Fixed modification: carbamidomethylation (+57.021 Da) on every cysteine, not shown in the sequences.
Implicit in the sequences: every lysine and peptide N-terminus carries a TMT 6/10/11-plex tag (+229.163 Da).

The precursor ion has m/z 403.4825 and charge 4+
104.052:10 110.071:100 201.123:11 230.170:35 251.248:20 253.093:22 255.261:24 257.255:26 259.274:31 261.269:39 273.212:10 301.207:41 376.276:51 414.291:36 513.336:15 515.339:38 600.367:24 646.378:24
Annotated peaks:
- 376.276: y1 +K
- 513.336: y2 +H
- 600.367: y3 +S
- 301.207: b1 +A
- 414.291: b2 +L
- 515.339: b3 +T
- 646.378: b4 +M
- 273.212: a1
- 201.123: int. IS
- 253.093: int. HD
- 104.052: imm(M)
- 110.071: imm(H)
- 230.170: tag ion
Peptide call: ALTMHDISHK
Certainty: confident, 99%
Monoisotopic mass: 1609.9016 Da | Error: -0.4 ppm | Explained intensity: 75% | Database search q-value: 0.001 | From protein: Glycine--tRNA ligase (MGAL_10B063688, A0A8B6D126) | Residues: 639-648 | Protein's organism: Mytilus galloprovincialis | Precursor neutral mass: 1609.901 Da

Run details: The sample under study is from Mytilus galloprovincialis. Mediterranean mussels were exposed for 7 and 28 days to seawater (control), an acetone solvent control, or 10 µg/L of the flame retardant TDCPP, and their gill proteomes were compared. Gill protein pools from the six treatments were labelled with TMT 6-plex, with one pool per treatment in each of three multiplexed experiments. Each experiment was split into eight high-pH reversed-phase fractions. Sample conditions: run type: fraction series; material: gills; mixed conditions: control, solvent control (acetone) and TDCPP 10 µg/L at 7 and 28 days; extract: high pH reversed-phase peptide fraction; fraction: fraction 6. Protease for the digest: trypsin. Acquisition instrument: LTQ Orbitrap Elite.